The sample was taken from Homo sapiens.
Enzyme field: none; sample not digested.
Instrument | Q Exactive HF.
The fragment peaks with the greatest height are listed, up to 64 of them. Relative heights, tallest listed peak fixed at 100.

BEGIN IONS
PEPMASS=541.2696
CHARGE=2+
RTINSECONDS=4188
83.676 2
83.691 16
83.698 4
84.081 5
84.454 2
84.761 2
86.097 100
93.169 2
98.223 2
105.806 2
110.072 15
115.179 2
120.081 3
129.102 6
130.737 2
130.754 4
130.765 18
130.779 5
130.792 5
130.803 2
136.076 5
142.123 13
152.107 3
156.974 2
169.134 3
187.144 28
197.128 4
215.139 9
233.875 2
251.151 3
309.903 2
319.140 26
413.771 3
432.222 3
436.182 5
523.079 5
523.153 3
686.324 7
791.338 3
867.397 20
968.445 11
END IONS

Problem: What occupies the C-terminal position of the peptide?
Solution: Residue: tyrosine (Y).

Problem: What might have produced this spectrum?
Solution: ITSSNFLHY
ID confidence: confident, 99%

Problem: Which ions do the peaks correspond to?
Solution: 319.140 = y2, 432.222 = y3, 867.397 = y7, 968.445 = y8, 215.139 = b2, 197.128 = b2-H2O, 187.144 = a2, 251.151 = internal LH, 436.182 = internal SSNF, 86.097 = imm L/I, 110.072 = imm H, 120.081 = imm F, 136.076 = imm Y

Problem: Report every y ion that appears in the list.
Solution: y2, y3, y7 and y8.

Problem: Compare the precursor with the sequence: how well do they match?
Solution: Calculation gives m/z 541.2693, hence an error of +0.6 ppm.

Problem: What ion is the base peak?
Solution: That peak, m/z 86.097, is imm L/I: the immonium ion of leucine or isoleucine.